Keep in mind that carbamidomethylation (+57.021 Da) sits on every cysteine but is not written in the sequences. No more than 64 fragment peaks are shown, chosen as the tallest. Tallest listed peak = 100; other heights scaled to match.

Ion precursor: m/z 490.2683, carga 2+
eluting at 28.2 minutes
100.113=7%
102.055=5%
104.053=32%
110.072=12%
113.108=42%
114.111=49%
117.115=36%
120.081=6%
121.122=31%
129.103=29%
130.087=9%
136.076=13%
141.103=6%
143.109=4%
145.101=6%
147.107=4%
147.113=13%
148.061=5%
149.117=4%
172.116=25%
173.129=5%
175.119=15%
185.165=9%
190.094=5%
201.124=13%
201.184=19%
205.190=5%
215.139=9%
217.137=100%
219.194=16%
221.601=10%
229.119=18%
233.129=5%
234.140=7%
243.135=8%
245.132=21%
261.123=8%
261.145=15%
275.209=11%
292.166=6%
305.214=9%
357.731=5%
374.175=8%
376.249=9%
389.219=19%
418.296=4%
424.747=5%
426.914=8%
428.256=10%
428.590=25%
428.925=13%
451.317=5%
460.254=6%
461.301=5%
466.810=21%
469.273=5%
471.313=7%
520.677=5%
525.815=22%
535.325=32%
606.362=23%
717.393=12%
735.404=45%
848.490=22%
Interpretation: MLEAM[+15.9949]IKK
Estimated confidence: 0.99
Modified residues: oxidation on M5; Elemental formula: C42H78N10O12S2; Theoretical neutral mass: 978.5242 Da; Precursor mass error: -2.2 ppm; Cleavages seen: 6 of 7; Taxon: Homo sapiens; Residues the ladder does not order: M5-I6
Fragment annotation:
* 102.055 = imm E
* 104.053 = imm M
* 129.103 = y1-H2O
* 130.087 = y1-NH3
* 147.113 = y1
* 217.137 = a2
* 245.132 = b2
* 275.209 = y2
* 374.175 = b3
* 389.219 = internal M[+15.9949]IK
* 424.747 = y7++
* 535.325 = y4
* 606.362 = y5
* 717.393 = y6-H2O
* 735.404 = y6
* 848.490 = y7

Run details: The sample was taken from Homo sapiens. Recorded for this sample: material: kidney tissue; method: LC-MS/MS, Q Exactive HF. The proteins underwent trypsin digestion. Spectra were acquired by HCD fragmentation.